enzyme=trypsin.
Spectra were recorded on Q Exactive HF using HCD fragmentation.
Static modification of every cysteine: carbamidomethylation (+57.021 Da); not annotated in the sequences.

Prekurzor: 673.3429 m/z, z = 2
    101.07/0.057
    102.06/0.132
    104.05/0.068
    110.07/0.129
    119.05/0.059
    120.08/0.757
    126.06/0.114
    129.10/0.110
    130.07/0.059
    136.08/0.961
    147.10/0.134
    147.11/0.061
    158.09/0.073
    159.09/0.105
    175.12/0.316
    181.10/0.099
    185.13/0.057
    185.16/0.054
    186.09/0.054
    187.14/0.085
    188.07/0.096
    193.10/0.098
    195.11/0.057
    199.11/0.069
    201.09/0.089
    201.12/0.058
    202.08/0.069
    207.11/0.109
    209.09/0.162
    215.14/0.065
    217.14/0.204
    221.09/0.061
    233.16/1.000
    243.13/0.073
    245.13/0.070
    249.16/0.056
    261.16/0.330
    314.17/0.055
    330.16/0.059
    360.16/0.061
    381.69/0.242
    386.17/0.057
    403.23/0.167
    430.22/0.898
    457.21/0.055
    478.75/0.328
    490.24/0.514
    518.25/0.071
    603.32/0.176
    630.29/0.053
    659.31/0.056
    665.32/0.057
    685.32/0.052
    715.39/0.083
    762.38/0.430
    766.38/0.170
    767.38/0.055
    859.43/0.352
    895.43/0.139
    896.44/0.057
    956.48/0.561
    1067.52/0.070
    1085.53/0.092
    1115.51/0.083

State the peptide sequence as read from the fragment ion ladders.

From precursor m/z 673.3429 and charge 2+, the neutral mass comes to 1344.671 Da.

With water plus a proton (19.018) as the starting point, the y ladder from the C-terminus reads:
y1 175.12: +156.10 = R
y3 403.23: +228.11 = a gap, perhaps D + L/I, or E + V, or M + P
y4 518.25: +115.02 = D
y5 665.32: +147.07 = F
y6 762.38: +97.06 = P
y7 859.43: +97.05 = P
y8 956.48: +97.05 = P
y9 1085.53: +129.05 = E
Final y -> MH+: 260.15 = a gap, perhaps F + L/I

Result: [260.15]EPPPFD[228.11]R, incomplete where a mass is shown.

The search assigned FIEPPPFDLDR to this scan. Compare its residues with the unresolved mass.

260.15 = FI (calculated 260.152)
228.11 = LD (calculated 228.111)
Whole peptide: calculated 1344.671 Da, measured 1344.671.

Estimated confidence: very strong
Marked peaks:
- imm. E, 102.06
- imm. F, 120.08
- y1-NH3+, 158.09
- y1+, 175.12
- internal-PP, 195.11
- internal-IE-CO, 215.14
- a2+, 233.16
- internal-IE, 243.13
- b2+, 261.16
- internal-PFD, 360.16
- y6++, 381.69
- y3+, 403.23
- y7++, 430.22
- internal-PPFD, 457.21
- y8++, 478.75
- y4+, 518.25
- y5+, 665.32
- internal-PPFDLD, 685.32
- y6+, 762.38
- y7+, 859.43
- y8+, 956.48
- y9-H2O+, 1067.52
- y9+, 1085.53